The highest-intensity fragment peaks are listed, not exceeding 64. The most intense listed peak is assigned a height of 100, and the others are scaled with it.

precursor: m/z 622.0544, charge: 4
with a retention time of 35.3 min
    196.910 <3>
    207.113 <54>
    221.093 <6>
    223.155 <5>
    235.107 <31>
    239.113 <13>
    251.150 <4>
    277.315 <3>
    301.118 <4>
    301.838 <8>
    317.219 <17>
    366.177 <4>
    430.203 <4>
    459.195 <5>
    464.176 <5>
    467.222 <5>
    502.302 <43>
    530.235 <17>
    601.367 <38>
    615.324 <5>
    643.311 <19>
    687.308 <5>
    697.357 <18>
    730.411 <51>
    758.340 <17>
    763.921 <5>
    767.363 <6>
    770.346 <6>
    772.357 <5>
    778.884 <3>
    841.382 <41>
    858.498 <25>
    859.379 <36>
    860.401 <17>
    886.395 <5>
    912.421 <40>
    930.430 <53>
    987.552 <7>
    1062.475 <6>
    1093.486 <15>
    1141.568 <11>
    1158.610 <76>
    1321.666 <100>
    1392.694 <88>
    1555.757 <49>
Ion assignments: 207.113 AY-28 internal; 221.093 GY internal; 223.155 HI-28 internal; 235.107 AY internal; 239.113 TH internal; 251.150 HI internal; 317.219 y3; 366.177 HID internal; 430.203 b8^2; 459.195 GYTH internal; 464.176 YGNE internal; 467.222 THID internal; 502.302 y5; 530.235 b5; 601.367 y6; 615.324 a6; 643.311 b6; 730.411 y7; 758.340 b7; 841.382 b8-18; 858.498 y8; 859.379 b8; 912.421 b9-18; 930.430 b9; 987.552 y9; 1093.486 b10; 1141.568 y11-17; 1158.610 y11; 1321.666 y12; 1392.694 y13; 1555.757 y14
Potential peptides:
1. AGYTHIDTAYAYGNEKEVGQGIK (99%)
Mods: none; Molecular formula: C110H165N29O37; Monoisotopic mass: 2484.1921 Da; Error: -1.5 ppm; Explained intensity: 90%; Bonds covered: 14 of 22; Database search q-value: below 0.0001; Protein's organism: Sordaria macrospora; Residues whose order the peaks leave open: A1-H5, G13-N14, G19-Q20, G21-K23

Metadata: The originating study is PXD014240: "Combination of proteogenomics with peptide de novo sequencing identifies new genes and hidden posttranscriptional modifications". Sample organism: Sordaria macrospora. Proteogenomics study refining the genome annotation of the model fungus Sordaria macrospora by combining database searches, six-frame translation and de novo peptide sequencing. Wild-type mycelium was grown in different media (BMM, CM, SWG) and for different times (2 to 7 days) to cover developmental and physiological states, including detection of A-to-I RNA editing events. The proteins underwent trypsin digestion.